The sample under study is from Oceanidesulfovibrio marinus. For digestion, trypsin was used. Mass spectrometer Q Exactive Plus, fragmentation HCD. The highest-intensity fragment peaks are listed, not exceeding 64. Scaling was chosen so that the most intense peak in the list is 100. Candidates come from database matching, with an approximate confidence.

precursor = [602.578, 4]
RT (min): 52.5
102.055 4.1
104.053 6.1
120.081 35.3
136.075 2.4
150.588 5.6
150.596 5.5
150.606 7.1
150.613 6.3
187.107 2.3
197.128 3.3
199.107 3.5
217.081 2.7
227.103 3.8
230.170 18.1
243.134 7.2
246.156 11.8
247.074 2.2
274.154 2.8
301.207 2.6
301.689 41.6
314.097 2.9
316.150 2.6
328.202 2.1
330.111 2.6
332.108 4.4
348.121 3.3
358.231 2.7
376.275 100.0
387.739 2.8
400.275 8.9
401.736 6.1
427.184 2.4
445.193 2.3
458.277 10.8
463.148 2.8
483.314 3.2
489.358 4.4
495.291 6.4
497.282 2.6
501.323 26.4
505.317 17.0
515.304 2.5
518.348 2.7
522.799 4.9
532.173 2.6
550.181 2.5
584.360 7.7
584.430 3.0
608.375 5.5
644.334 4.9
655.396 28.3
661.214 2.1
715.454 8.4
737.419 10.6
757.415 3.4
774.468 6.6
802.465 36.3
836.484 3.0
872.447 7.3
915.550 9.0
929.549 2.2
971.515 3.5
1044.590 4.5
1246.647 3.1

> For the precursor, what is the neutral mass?
Mass (neutral) 2406.283 Da, computed as (m/z − 1.00728) × 4.

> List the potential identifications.
[+229.1629]-AVTPGFIESDMTDVLPEK[+229.1629] 99%

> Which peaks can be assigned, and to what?
y1 376.28, y2 505.32, y3++ 301.69, y4 715.45, y4++ 358.23, y6 929.55, b1 301.21, b2 400.28, b3 501.32, b5 655.40, b6 802.47, b7 915.55, b8 1044.59, b10 1246.65, y3-H2O 584.36, b3-H2O 483.31, a6 774.47, internal TP 199.11, internal ES 217.08, internal PE 227.10, internal IE 243.13, internal DM 247.07, internal ESD-H2O 314.10, internal TDV 316.15, internal DMT-H2O 330.11, internal ESD 332.11, internal DMT 348.12, internal IESD 445.19, internal ESDM 463.15, immonium E 102.06, immonium M 104.05, immonium F 120.08, cleaved tag 230.17

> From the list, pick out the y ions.
y1, y2, y3, y4 and y6.